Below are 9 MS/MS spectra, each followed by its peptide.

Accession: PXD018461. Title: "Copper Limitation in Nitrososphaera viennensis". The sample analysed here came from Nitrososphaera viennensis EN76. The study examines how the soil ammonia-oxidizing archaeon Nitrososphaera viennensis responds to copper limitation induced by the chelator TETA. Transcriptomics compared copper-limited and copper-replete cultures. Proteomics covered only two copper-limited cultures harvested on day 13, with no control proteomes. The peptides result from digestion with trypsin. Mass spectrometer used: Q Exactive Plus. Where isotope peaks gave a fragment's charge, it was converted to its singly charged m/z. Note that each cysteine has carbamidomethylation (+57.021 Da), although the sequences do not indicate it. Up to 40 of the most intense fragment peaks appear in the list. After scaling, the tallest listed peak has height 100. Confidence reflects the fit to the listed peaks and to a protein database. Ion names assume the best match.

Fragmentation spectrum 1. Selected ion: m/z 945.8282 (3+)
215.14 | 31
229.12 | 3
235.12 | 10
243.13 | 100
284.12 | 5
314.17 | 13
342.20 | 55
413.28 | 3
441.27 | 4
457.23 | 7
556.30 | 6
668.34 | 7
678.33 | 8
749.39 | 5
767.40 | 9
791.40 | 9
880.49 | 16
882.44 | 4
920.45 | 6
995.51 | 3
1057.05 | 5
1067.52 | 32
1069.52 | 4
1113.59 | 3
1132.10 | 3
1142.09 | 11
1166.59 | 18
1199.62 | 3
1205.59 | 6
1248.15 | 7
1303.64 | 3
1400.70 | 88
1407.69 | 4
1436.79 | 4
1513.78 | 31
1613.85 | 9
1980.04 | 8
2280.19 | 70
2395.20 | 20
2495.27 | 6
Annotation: a2 (215.14), internal EV (229.12), internal PH (235.12), b2 (243.13), internal DPA (284.12), internal VVD (314.17), b3 (342.20), a4 (413.28), b4 (441.27), b5 (556.30), internal PADQQK (668.34), y6 (678.33), y7 (791.40), y8 (920.45), y9 (1067.52), y10 (1166.59), y11 (1303.64), y12 (1400.70), y13 (1513.78), y17-17 (1980.04), y20 (2280.19), y21 (2395.20)
Peptide: LEVVDPADQQKVLPHVFELSMGIDR
Assignment confidence: 99%

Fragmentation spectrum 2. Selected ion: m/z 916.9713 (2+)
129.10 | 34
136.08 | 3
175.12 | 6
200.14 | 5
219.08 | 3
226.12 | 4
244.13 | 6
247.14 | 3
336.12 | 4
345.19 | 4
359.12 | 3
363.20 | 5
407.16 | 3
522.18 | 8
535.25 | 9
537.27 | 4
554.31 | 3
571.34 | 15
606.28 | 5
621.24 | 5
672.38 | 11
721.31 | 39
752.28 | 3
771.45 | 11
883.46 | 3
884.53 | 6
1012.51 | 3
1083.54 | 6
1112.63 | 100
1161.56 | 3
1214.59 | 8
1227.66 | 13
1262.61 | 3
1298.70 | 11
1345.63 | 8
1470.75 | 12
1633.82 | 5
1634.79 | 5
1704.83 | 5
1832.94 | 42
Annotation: imm. Y (136.08), y1 (175.12), b2 (200.14), internal YGD (336.12), b3-18 (345.19), internal GDAD (359.12), b3 (363.20), internal AYGD (407.16), b5 (535.25), y4-17 (554.31), y4 (571.34), b6 (606.28), y5 (672.38), b7 (721.31), y6 (771.45), y7 (884.53), y9 (1112.63), b11 (1161.56), y10 (1227.66), b12 (1262.61), y11 (1298.70), y13 (1470.75), y14 (1633.82), y15 (1704.83), precursor (1832.94)
Peptide: KAYGDADPMIVTPWLR
Assignment confidence: 99%

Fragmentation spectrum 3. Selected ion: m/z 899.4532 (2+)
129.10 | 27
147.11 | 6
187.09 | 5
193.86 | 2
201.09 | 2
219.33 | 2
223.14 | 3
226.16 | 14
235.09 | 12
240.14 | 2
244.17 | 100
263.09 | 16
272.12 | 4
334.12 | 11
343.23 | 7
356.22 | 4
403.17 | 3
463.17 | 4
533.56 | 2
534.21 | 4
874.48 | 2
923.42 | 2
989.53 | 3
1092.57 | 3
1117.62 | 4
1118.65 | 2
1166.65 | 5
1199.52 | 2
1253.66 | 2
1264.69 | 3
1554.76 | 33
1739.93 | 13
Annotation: y1-18 (129.10), y1 (147.11), internal AE (201.09), y2-18 (226.16), a2 (235.09), y2 (244.17), b2 (263.09), internal AEA (272.12), b3 (334.12), y3 (343.23), internal MAEA (403.17), b4 (463.17), b5 (534.21), b8 (923.42), y8 (989.53), y9 (1117.62), b10 (1199.52), y10 (1264.69), b13 (1554.76)
Peptide: MMAEAFKNFEKQVPK
Assignment confidence: 99%

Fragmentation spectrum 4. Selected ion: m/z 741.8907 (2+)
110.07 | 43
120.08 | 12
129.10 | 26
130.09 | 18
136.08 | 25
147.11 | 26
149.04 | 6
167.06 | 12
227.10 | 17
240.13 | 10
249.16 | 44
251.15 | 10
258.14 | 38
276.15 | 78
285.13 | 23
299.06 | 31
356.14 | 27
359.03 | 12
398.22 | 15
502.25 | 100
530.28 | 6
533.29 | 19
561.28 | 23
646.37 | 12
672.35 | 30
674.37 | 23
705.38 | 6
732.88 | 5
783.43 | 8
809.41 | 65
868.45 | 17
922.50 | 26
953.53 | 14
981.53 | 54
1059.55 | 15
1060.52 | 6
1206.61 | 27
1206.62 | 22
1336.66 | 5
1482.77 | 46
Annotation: imm. H (110.07), imm. F (120.08), y1-18 (129.10), y1-17 (130.09), imm. Y (136.08), y1 (147.11), internal PE (227.10), a2 (249.16), internal HL (251.15), y2-18 (258.14), y2 (276.15), internal FH (285.13), internal PEE (356.14), internal LFH (398.22), y4 (502.25), y9^2 (530.28), a4 (533.29), b4 (561.28), a5 (646.37), y6 (672.35), b5 (674.37), precursor-18^2 (732.88), y7 (809.41), b7 (868.45), y8 (922.50), b8 (981.53), y9 (1059.55), y10 (1206.62), b11 (1336.66), precursor (1482.77)
Peptide: YLFHLHGLPEEK
Assignment confidence: 99%

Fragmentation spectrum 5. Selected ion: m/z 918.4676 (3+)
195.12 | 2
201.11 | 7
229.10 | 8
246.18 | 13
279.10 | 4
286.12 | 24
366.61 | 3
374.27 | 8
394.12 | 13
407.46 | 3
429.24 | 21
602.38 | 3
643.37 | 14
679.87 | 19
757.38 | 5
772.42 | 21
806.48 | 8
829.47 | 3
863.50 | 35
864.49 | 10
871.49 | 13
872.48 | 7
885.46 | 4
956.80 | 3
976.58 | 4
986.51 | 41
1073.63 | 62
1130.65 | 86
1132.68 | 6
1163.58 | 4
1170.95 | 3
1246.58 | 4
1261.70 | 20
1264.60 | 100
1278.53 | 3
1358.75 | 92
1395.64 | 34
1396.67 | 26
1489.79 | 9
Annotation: internal MP-28 (201.11), internal MP (229.10), y2 (246.18), internal DY (279.10), internal PMG (286.12), y3 (374.27), internal DYD (394.12), b4 (429.24), y5 (602.38), b6 (643.37), y13^2 (679.87), b7 (772.42), y7 (806.48), y8 (863.50), b8 (871.49), y9 (976.58), b9 (986.51), y10 (1073.63), y11 (1130.65), b11-18 (1246.58), y12 (1261.70), b11 (1264.60), y13 (1358.75), b12 (1395.64), y14 (1489.79)
Peptide: KSNVTLEVDYDMPMGPLGGFLDKVK
Assignment confidence: 99%

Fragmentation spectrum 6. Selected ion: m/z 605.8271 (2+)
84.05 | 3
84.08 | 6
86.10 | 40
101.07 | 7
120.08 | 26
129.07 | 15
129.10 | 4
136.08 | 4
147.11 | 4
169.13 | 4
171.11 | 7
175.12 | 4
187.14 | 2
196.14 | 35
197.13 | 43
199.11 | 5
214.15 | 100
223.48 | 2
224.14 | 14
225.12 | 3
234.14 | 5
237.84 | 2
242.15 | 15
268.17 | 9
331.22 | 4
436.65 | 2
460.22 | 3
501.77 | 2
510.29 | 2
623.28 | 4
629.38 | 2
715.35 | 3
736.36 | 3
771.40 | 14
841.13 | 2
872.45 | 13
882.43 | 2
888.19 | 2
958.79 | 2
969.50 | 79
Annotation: imm. Q-17 (84.05), imm. K-17 (84.08), imm. L/I (86.10), a1 (101.07), imm. F (120.08), y1-18 (129.10), imm. Y (136.08), y1 (147.11), internal PT-28 (171.11), internal PT (199.11), a2 (214.15), b2-18 (224.14), b2-17 (225.12), y2 (234.14), b2 (242.15), internal PTFN (460.22), y4 (510.29), internal PTFNY (623.28), internal PTFNYL (736.36), y6 (771.40), y7 (872.45), y8 (969.50)
Peptide: QIPTFNYLSK
Assignment confidence: 99%

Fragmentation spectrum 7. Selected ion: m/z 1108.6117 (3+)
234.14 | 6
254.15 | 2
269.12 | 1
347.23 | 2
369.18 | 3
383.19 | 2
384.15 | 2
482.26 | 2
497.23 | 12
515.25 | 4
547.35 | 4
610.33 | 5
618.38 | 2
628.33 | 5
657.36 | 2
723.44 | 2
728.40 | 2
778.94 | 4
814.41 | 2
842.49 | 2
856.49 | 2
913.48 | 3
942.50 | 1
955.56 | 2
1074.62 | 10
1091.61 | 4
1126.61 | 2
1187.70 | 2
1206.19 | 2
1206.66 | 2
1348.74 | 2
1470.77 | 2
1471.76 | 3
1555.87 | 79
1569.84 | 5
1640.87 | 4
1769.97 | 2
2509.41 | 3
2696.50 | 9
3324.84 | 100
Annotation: y2 (234.14), y3 (347.23), internal PGDV (369.18), internal PGDVI (482.26), b5-18 (497.23), b5 (515.25), y5 (547.35), y6 (618.38), b6 (628.33), b7 (814.41), y16^2 (842.49), b8 (913.48), y10 (1074.62), y11 (1187.70), y23^2 (1206.19), y25^2 (1348.74), b13 (1470.77), y15 (1555.87), b14 (1569.84), b15 (1640.87), y25 (2696.50)
Peptide: IDQGTIWVNKDTVVAKPGDVISQQLASLLSK
Assignment confidence: 90%

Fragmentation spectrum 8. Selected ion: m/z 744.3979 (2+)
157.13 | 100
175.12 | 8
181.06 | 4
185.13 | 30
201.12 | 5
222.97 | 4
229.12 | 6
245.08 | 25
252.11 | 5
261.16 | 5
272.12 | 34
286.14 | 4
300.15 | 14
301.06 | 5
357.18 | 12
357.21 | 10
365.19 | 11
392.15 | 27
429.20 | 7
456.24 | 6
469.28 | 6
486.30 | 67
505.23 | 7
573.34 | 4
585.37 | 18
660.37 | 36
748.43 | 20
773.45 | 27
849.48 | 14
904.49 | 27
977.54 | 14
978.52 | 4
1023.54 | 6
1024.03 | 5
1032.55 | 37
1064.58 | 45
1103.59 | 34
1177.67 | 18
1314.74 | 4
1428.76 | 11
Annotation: y1 (175.12), b3 (272.12), internal GDL (286.14), internal DLA (300.15), internal GDLA (357.18), b5 (456.24), y5 (573.34), y6 (660.37), y7 (773.45), y8 (904.49), y9 (1032.55), y10 (1103.59)
Peptide: VGDLAQMLSGEVLR
Assignment confidence: 99%

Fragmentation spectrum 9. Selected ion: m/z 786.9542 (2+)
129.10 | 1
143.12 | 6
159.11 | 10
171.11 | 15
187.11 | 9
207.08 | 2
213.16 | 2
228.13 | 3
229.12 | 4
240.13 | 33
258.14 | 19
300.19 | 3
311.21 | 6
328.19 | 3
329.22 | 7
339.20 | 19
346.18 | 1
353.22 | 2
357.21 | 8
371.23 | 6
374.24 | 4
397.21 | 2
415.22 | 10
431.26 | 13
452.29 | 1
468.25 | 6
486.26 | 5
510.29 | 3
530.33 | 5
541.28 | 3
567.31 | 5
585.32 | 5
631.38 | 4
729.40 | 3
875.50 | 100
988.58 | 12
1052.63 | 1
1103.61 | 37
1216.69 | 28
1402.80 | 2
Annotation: y1-18 (129.10), a2 (143.12), internal SV-28 (159.11), b2 (171.11), internal SV (187.11), internal VI (213.16), internal GGI (228.13), internal ID (229.12), b3-18 (240.13), b3 (258.14), y3-17 (300.19), internal VID (328.19), a4 (329.22), b4-18 (339.20), internal PFT (346.18), b4 (357.21), internal ASVI (371.23), y4 (374.24), internal SVID (415.22), y5 (431.26), b5-18 (452.29), y6 (530.33), b6-18 (567.31), b6 (585.32), y7 (631.38), y9 (875.50), y10 (988.58), y11 (1103.61), y12 (1216.69), y14 (1402.80)
Peptide: VASVIDIPFTVGGGIK
Assignment confidence: 99%